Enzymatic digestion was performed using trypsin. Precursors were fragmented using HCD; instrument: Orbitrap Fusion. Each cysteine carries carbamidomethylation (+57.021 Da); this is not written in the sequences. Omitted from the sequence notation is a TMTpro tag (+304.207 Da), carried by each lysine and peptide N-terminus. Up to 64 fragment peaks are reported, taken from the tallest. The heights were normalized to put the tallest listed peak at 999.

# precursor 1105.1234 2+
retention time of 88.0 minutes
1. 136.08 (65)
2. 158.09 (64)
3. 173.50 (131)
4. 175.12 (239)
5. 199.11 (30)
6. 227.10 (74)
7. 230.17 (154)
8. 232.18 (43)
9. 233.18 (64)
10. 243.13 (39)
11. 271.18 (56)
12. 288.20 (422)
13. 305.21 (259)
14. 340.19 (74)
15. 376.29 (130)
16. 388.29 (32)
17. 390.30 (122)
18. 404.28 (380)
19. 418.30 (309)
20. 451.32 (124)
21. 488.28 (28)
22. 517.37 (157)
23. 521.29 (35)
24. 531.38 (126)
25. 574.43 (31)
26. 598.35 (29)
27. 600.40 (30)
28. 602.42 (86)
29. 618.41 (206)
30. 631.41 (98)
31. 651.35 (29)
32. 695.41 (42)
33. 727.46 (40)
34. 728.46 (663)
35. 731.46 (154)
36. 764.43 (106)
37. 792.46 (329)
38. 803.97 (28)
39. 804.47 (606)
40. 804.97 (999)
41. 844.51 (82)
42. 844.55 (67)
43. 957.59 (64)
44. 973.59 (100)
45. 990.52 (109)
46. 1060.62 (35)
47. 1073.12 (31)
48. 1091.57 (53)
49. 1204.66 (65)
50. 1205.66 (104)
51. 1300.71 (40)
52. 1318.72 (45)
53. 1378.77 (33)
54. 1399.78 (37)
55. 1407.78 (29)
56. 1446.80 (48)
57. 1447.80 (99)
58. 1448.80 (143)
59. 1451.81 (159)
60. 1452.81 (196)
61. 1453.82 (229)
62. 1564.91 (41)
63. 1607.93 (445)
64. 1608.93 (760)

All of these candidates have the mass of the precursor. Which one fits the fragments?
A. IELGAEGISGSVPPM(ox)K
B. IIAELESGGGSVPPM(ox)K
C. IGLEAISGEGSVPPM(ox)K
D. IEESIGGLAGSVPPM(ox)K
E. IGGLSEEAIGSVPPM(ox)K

Candidate B, IIAELESGGGSVPPM(ox)K. b and y ions matched: 6 for A, 12 for B, 6 for C, 7 for D and 7 for E.

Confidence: near certain
Fragment annotation: 305.21: cleaved tag | 390.30: a1 | 418.30: b1 | 451.32: y1 | 531.38: b2 | 574.43: a3 | 598.35: y2 | 602.42: b3 | 631.41: y3-CH4SO | 695.41: y3 | 728.46: y4-CH4SO | 731.46: b4 | 792.46: y4 | 844.55: b5 | 973.59: b6 | 1060.62: b7 | 1073.12: parent-CH4SO++ | 1300.71: b11-H2O | 1318.72: b11 | 1399.78: b12-H2O